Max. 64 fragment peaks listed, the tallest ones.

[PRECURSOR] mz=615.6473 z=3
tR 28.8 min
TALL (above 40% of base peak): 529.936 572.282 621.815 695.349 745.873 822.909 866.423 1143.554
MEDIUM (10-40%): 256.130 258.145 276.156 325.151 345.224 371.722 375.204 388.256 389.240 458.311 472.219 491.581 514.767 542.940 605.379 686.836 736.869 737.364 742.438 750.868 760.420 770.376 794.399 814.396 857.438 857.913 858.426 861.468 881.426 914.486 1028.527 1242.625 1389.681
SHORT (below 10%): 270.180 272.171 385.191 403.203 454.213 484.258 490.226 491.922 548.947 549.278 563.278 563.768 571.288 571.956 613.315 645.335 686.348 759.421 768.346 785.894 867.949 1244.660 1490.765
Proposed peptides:
1. LSGPTFVDNGDHFLIGR	99%
Modifications: none
Elemental formula: C83H125N23O25
Precursor error: -0.9 ppm
Bonds covered: 13 of 16
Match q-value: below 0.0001
Measured neutral mass: 1843.920 Da
Residues whose order the peaks leave open: G10-D11, I15-R17
Peak assignments: 256.130 -> internal GPT, 258.145 -> b3+, 345.224 -> y3+, 371.722 -> y6++, 458.311 -> y4+, 514.767 -> y9++, 529.936 -> y14+++, 563.278 -> y10-H2O++, 563.768 -> y10-NH3++, 572.282 -> y10++, 605.379 -> y5+, 621.815 -> y11++, 686.348 -> y12-H2O++, 686.836 -> y12-NH3++, 695.349 -> y12++, 736.869 -> y13-H2O++, 737.364 -> y13-NH3++, 742.438 -> y6+, 745.873 -> y13++, 794.399 -> y14++, 814.396 -> y15-NH3++, 822.909 -> y15++, 857.913 -> y16-NH3++, 866.423 -> y16++, 914.486 -> y8+, 1028.527 -> y9+, 1143.554 -> y10+, 1242.625 -> y11+, 1389.681 -> y12+

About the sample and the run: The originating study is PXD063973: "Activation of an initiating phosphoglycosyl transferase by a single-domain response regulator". Organism(s): Myxococcus xanthus DK 1622. The sample: strain: DK1622 background; material: cells. Cleaved with trypsin. These are HCD spectra acquired on Orbitrap Exploris 480.